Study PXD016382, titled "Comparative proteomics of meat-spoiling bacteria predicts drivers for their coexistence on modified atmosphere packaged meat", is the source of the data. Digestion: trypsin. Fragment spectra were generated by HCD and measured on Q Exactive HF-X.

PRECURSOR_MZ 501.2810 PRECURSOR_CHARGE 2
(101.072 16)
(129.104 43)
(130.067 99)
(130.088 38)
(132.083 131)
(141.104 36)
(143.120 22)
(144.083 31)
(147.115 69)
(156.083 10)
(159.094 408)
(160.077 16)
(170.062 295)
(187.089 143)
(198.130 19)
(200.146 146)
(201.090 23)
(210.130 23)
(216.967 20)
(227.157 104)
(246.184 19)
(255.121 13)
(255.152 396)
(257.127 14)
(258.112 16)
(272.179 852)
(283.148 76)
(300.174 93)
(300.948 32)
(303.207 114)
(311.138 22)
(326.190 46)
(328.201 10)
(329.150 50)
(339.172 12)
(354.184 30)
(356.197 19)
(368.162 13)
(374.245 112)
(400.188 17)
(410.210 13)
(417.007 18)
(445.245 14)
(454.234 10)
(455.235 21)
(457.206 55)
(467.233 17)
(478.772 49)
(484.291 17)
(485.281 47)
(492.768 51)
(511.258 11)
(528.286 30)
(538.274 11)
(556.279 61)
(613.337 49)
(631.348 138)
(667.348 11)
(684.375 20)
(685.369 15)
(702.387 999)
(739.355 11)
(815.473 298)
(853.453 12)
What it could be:
1) WIAEQAGVK (prob. 99%)
Mods: none | Molecular formula: C46H72N12O13 | Theoretical neutral mass: 1000.5342 Da | Intensity explained: 63% | Cleavages seen: 7 of 8 | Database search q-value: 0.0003 | Protein's organism: Leuconostoc gelidum | Observed mass: 1000.547 Da
Assignments:
147.115: y(1)+
246.184: y(2)+
303.207: y(3)+
374.245: y(4)+
631.348: y(6)+
702.387: y(7)+
815.473: y(8)+
300.174: b(2)+
129.104: y(1)-H2O+
130.088: y(1)-NH3+
485.281: y(5)-NH3+
613.337: y(6)-H2O+
684.375: y(7)-H2O+
739.355: b(7)-NH3+
272.179: a(2)+
492.768: precursor-NH3++
201.090: internal-AE
257.127: internal-QAG
258.112: internal-EQ
311.138: internal-AEQ-H2O
329.150: internal-AEQ
356.197: internal-QAGV
400.188: internal-AEQA
101.072: immonium Q
159.094: immonium W